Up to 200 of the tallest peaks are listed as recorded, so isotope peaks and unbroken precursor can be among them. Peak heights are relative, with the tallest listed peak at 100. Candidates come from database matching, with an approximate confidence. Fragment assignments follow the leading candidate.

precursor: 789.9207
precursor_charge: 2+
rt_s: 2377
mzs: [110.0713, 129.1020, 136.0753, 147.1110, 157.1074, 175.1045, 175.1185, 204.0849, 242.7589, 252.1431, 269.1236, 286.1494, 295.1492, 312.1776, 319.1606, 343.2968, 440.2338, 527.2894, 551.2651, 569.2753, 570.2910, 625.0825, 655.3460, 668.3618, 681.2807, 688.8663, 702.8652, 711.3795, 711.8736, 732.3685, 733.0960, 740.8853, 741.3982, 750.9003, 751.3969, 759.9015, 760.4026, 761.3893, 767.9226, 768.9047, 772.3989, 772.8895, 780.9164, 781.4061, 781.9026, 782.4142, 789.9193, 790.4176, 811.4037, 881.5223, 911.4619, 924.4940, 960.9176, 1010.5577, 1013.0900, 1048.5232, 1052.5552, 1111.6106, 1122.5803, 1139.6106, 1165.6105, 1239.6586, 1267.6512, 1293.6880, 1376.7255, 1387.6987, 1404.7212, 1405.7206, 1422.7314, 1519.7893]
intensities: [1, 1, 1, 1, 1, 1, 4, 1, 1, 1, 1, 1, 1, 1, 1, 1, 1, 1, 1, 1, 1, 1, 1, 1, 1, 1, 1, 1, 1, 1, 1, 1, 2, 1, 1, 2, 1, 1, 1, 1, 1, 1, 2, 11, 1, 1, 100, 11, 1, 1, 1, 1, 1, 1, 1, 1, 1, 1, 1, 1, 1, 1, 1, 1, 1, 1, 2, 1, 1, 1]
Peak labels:
  789.9193 p^2+
  790.4176 p^2+ 13C
  781.4061 p-NH3^2+
  175.1185 y1
  1404.7212 b11
  780.9164 p-H2O^2+
  781.9026 p-NH3^2+ 13C
  1139.6106 b9
  1010.5577 b8
  569.2753 y4
  440.2338 y3
  1267.6512 b10
  110.0713 immonium H
  1422.7314 y11
  702.8652 b11^2+
  157.1074 y1-H2O
  1376.7255 a11
  751.3969 b6-NH3
  1293.6880 y10
  312.1776 y2
  1405.7206 b11 13C
  1111.6106 a9
  1052.5552 y8
  924.4940 y7
  1387.6987 b11-NH3
  1165.6105 y9
  811.4037 y6
  295.1492 y2-NH3
  269.1236 b2-NH3
  1239.6586 a10
  551.2651 y4-H2O
  286.1494 b2
  881.5223 b7
  1122.5803 b9-NH3
  655.3460 b5
  527.2894 b4
  681.2807 y5-NH3
Assignment: REQLQLLEEQHR (99%)
Modified residues: none; Molecular formula: C66H111N23O22; Theoretical neutral mass: 1577.8274 Da; Mass error: -0.4 ppm; Explained intensity: 93%

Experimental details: The sample derives from Homo sapiens. Sample conditions: strain: HCA2-hTert; material: primary fibroblasts; genotype: ATG7 knockout; treatment: heavy SILAC labeling (13C6 Arg, 13C6 Lys); time: 2 days of labeling; medium: SILAC MEM with 15% dialyzed FBS; setting: confluent quiescent culture. Fragmentation by HCD.